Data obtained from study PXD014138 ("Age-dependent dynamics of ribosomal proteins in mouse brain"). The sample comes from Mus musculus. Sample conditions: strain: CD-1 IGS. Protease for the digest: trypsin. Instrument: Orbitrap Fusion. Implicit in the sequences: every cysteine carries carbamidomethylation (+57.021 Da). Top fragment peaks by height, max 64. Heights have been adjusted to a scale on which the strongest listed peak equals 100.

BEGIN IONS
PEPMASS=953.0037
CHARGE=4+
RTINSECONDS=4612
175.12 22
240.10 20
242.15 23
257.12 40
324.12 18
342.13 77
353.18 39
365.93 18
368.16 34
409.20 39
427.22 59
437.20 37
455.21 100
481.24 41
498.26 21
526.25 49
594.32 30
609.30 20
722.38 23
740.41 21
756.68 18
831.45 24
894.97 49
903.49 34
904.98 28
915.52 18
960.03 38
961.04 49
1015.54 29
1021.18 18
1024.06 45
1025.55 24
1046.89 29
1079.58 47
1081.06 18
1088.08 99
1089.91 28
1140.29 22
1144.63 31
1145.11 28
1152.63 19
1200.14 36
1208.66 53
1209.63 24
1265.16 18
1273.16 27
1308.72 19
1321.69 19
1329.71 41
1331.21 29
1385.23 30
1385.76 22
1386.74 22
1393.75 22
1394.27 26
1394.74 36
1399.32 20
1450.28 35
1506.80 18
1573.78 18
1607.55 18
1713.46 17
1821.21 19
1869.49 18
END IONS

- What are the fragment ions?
  y1 (175.12) | internal-QL (242.15) | internal-QQ (257.12) | b3-H2O (324.12) | b3 (342.13) | a4 (427.22) | b4-H2O (437.20) | b4 (455.21) | internal-QQQL (498.26) | b5 (526.25) | y14-NH3^2 (894.97) | y14^2 (903.49) | y7 (915.52) | y15^2 (960.03) | y16-NH3^2 (1015.54) | y16^2 (1024.06) | y17-NH3^2 (1079.58) | y17^2 (1088.08) | y18^2 (1144.63) | y19-NH3^2 (1200.14) | y19^2 (1208.66) | y10 (1308.72) | y21^2 (1329.71) | y22-NH3^2 (1385.23) | y22^2 (1393.75) | y23^2 (1450.28)

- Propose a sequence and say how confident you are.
  (pyro)-QETLAQQQLQLEQIQQLQQQLHQQLEEQKLR
Estimated probability: 0.99
Other possibilities: -

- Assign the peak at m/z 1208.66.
  m/z 1208.66 corresponds to y19^2, i.e. the last 19 residues (QIQQLQQQLHQQLEEQKLR), charge 2+.